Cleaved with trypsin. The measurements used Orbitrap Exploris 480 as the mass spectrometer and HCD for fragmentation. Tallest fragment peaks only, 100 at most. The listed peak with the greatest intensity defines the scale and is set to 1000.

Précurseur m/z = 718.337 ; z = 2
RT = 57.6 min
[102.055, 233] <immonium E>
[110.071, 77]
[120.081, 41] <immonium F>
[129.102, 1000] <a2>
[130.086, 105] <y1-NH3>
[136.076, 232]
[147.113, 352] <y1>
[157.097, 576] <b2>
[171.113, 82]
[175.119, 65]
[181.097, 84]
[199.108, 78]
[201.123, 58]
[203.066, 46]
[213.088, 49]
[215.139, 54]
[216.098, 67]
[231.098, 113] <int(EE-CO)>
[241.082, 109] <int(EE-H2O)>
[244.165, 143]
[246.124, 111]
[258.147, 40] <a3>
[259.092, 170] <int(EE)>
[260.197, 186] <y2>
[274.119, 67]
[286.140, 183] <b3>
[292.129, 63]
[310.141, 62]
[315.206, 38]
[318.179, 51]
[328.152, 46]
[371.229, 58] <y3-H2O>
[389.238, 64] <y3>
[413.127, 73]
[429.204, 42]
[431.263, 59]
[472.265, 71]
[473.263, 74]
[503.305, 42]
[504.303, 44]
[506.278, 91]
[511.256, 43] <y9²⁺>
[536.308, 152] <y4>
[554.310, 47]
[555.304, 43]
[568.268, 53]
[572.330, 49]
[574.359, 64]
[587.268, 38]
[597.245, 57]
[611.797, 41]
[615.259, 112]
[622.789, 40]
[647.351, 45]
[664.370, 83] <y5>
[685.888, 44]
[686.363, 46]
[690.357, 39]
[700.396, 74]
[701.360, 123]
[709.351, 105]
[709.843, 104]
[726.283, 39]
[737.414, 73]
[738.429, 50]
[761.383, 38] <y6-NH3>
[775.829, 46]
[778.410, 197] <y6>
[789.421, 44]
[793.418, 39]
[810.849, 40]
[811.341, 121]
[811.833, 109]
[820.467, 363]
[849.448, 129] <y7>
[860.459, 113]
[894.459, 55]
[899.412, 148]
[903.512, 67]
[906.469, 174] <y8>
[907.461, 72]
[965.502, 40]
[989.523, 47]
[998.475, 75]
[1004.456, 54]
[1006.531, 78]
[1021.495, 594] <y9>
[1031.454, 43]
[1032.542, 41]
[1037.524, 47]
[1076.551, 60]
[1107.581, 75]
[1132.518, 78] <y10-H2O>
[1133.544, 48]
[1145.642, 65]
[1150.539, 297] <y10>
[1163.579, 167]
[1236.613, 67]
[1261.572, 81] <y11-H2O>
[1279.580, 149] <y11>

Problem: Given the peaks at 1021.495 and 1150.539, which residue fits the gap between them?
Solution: The peaks are 129.044 apart, matching glutamate (E) with residue mass 129.043.

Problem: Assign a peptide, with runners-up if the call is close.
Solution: GVEEN(+0.98)GANQFEIK
Estimated confidence: secure

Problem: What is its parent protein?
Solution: Efflux RND transporter periplasmic adaptor subunit (DWX27_13775, A0A3E4ILM9, Bacteroides intestinalis), residues 261 to 273; the same sequence is also encoded elsewhere (other genes: 2).

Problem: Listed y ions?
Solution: y1, y2, y3, y4, y5, y6, y7, y8, y9, y10 and y11.

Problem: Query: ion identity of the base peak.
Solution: The peak at m/z 129.102 is assigned to a2, which represents the first 2 residues (GV), charge 1+, minus CO.

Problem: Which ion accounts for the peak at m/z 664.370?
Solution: Peak at m/z 664.370, assigned y5: the last 5 residues (QFEIK), charge 1+.